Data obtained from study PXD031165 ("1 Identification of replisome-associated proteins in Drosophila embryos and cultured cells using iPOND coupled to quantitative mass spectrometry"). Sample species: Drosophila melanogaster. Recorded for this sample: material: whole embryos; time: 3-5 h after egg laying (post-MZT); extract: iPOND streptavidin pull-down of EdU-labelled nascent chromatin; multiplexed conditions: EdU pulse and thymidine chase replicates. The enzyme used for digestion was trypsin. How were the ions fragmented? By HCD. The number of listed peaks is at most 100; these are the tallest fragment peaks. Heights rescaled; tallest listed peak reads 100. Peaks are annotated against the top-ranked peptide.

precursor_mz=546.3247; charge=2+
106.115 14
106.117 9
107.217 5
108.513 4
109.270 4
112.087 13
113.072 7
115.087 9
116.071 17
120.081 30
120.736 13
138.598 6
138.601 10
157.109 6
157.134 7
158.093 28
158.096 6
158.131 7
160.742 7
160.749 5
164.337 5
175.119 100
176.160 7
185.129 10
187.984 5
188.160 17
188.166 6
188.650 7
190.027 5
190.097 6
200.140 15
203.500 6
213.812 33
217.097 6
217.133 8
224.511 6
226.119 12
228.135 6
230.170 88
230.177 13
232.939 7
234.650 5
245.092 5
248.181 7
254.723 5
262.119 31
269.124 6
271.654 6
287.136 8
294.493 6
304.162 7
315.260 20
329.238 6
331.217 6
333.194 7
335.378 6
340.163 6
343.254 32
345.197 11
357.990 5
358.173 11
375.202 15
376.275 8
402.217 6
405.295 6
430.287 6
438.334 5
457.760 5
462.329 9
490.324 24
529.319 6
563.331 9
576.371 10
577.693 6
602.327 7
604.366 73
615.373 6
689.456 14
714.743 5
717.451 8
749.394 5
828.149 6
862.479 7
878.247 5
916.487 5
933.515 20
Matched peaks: {"y1": 175.119, "cleaved tag": 230.170, "b3": 604.366, "b1": 343.254, "imm(F)": 120.081, "y1-NH3": 158.093, "b2": 490.324, "a1": 315.260, "y3": 375.202, "a4": 689.456, "imm(R-NH3)": 112.087, "y3-NH3": 358.173, "a3": 576.371, "a2": 462.329, "y2-NH3": 287.136, "b4": 717.451, "y2": 304.162, "y5": 602.327, "y1-H2O": 157.109, "y6": 749.394}
Putative IDs: {"(tmt)-LFNIAER": 0.99}
Modifications: a TMT 6/10/11-plex tag on the N-terminus
Elemental formula: C47[13C]4H83N12[15N]O13
Error: +1.0 ppm
From protein: HECT-type E3 ubiquitin transferase (HUWE1, X2JF73)
Location: 164-170
Precursor neutral mass: 1090.635 Da